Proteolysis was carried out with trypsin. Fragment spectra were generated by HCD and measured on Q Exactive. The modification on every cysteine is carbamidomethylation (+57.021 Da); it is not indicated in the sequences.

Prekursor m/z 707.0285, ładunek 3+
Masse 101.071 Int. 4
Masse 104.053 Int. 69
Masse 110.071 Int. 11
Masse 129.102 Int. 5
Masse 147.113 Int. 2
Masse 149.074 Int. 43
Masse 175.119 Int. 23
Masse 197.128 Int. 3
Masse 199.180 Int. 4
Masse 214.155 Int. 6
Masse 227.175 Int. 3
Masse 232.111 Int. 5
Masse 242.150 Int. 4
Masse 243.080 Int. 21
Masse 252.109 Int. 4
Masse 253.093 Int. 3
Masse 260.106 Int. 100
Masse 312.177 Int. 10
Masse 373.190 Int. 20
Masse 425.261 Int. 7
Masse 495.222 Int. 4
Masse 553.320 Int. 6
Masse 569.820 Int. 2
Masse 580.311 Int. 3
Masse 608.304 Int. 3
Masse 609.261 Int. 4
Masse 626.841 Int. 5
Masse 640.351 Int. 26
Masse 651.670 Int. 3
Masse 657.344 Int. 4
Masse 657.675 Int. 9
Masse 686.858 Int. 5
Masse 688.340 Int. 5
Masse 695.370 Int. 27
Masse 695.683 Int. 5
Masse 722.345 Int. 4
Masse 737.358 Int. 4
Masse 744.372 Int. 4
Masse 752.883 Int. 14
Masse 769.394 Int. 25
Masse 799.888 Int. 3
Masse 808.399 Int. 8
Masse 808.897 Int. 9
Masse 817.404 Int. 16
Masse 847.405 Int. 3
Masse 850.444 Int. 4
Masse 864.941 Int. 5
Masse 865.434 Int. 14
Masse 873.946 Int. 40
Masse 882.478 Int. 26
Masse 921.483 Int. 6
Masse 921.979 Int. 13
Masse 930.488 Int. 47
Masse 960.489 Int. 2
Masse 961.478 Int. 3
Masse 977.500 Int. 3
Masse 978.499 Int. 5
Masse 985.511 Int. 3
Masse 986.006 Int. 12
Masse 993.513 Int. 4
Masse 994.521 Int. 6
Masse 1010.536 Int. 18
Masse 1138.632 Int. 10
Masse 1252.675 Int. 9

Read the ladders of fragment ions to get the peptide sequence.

Precursor m/z 707.0285, charge 3+, neutral mass 2118.064 Da.

y-ion ladder, read starting at the C-terminus, from H2O plus a proton (19.018):
y1 175.119: +156.101 = R
y2 312.177: +137.058 = H
y3 425.261: +113.084 = L/I
y4 553.320: +128.059 = Q
y5 640.351: +87.031 = S
y6 769.394: +129.043 = E
y7 882.478: +113.084 = L/I
y8 1010.536: +128.058 = Q
y9 1138.632: +128.096 = K
y10 1252.675: +114.043 = N
From the last y ion to the intact peptide (MH+): 866.40 = a gap (residues unknown)

b series, read from the N-terminus, beginning at a proton (1.007):
b2 260.106: +259.099 = possibly C(+57.02) + V, or M + Q
b3 373.190: +113.084 = L/I

b 373.190 plus y 1252.675 differs from the neutral mass plus two protons by 494.21 = a gap (residues unknown)

Combined: [259.099]L[494.21]NKQLESQLHR. These steps give only the mass of each gap. Each L may be isoleucine.

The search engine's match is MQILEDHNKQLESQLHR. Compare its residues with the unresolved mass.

- MQ: calculated 259.099, observed 259.099
- LEDH: calculated 494.213, observed 494.21
Total: 2118.064 Da calculated, 2118.064 Da from the precursor.

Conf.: 99%
What each peak is: immonium Q (101.071) | immonium M (104.053) | immonium H (110.071) | y_1 (175.119) | IL-CO internal (199.180) | QI-CO internal (214.155) | IL internal (227.175) | a_2 (232.111) | QI internal (242.150) | b_2-NH3 (243.080) | HN internal (252.109) | DH internal (253.093) | b_2 (260.106) | y_2 (312.177) | b_3 (373.190) | y_3 (425.261) | LEDH internal (495.222) | y_4 (553.320) | y_9 2+ (569.820) | y_10 2+ (626.841) | y_5 (640.351) | y_11-NH3 2+ (686.858) | y_11 2+ (695.370) | y_12-NH3 2+ (744.372) | y_12 2+ (752.883) | y_6 (769.394) | y_13-H2O 2+ (808.399) | y_13-NH3 2+ (808.897) | y_13 2+ (817.404) | y_14-H2O 2+ (864.941) | y_14-NH3 2+ (865.434) | y_14 2+ (873.946) | y_7 (882.478) | y_15-H2O 2+ (921.483) | y_15-NH3 2+ (921.979) | y_15 2+ (930.488) | y_16-H2O 2+ (985.511) | y_16-NH3 2+ (986.006) | y_8-NH3 (993.513) | y_16 2+ (994.521) | y_8 (1010.536) | y_9 (1138.632) | y_10 (1252.675)